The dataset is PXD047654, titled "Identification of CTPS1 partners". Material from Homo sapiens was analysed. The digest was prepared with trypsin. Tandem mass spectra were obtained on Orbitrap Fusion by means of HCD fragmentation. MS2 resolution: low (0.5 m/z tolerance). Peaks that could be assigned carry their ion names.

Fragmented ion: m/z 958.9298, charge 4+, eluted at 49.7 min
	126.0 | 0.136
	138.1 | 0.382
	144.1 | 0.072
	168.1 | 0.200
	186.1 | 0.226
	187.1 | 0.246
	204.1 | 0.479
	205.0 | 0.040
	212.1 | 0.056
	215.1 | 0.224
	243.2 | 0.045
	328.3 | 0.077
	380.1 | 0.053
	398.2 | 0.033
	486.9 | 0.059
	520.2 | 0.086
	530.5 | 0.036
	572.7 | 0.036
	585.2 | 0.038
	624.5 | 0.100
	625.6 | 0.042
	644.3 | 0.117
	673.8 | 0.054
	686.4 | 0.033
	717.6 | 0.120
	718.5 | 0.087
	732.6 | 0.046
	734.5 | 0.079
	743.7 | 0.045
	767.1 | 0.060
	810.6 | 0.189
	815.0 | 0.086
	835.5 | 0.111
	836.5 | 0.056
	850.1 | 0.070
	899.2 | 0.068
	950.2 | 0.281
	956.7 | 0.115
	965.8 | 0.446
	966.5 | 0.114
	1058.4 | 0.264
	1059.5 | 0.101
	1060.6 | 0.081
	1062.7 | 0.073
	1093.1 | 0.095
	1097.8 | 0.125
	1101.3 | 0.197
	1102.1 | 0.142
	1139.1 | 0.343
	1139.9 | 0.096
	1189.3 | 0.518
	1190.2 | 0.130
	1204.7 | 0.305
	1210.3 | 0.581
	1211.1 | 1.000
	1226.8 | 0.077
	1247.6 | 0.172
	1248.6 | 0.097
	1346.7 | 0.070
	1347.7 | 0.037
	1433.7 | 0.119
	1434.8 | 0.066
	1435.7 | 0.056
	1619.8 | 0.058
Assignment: unknown
Observed mass: 3831.690 Da